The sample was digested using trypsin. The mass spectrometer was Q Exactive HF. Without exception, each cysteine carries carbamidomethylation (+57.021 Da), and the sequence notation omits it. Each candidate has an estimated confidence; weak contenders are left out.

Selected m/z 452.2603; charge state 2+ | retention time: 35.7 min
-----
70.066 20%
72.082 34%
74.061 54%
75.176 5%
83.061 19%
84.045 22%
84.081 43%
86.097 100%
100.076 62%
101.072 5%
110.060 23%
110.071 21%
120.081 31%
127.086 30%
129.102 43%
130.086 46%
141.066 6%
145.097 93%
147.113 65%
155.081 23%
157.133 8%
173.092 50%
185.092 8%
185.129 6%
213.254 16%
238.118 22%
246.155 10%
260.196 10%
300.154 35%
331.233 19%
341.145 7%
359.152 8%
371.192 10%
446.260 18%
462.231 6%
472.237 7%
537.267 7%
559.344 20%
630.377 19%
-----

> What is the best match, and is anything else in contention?
ATTAIDAIK
Certainty: near certain, 99%

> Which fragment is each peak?
74.061  immonium T
84.081  immonium K-NH3
86.097  immonium L/I
129.102  y(1)-H2O
130.086  y(1)-NH3
145.097  a(2)
147.113  y(1)
155.081  b(2)-H2O
157.133  internal AI-CO
173.092  b(2)
185.129  internal AI
260.196  y(2)
300.154  internal AID
331.233  y(3)
371.192  internal AIDA
446.260  y(4)
559.344  y(5)
630.377  y(6)

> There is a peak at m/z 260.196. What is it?
Ion y(2) is the peak at m/z 260.196: the last 2 residues (IK), charge 1+.

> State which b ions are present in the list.
b2.